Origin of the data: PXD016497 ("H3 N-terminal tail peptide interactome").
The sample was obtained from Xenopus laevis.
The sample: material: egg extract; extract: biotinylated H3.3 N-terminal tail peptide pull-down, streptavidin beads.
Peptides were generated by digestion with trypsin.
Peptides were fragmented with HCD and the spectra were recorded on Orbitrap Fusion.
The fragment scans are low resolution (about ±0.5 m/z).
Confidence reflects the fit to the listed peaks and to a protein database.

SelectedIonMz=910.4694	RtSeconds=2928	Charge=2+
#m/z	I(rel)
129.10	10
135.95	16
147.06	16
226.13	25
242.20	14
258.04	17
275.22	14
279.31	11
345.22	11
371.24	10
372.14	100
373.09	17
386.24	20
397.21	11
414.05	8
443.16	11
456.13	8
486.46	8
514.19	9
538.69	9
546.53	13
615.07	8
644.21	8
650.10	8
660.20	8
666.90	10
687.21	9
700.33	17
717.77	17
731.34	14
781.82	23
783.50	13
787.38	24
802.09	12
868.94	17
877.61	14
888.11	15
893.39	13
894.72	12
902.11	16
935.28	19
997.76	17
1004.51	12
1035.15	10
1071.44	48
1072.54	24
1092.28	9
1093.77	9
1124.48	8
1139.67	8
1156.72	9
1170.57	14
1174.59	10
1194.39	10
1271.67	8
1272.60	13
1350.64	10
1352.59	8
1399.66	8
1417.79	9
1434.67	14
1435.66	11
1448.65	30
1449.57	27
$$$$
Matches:
  SGLQYTVHFGSSLAPGAK | 99%
Mods: none
Calculated mass: 1818.9264 Da
Error: -1.2 ppm
Intensity explained: 48%
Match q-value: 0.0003
Observed mass: 1818.924 Da
Residues whose order the peaks leave open: S1-L3, H8-F9, G10-L13, G16-A17
Annotated peaks:
- 135.95: imm(Y)
- 147.06: y1
- 258.04: b3
- 275.22: y3
- 372.14: y4
- 373.09: y4 isotope
- 386.24: b4
- 443.16: y5
- 717.77: y14++
- 731.34: b7-H2O
- 781.82: y15++
- 787.38: y9
- 1071.44: y11
- 1072.54: y11 isotope
- 1170.57: y12
- 1271.67: y13
- 1434.67: y14
- 1435.66: y14 isotope
- 1448.65: b14
- 1449.57: b14 isotope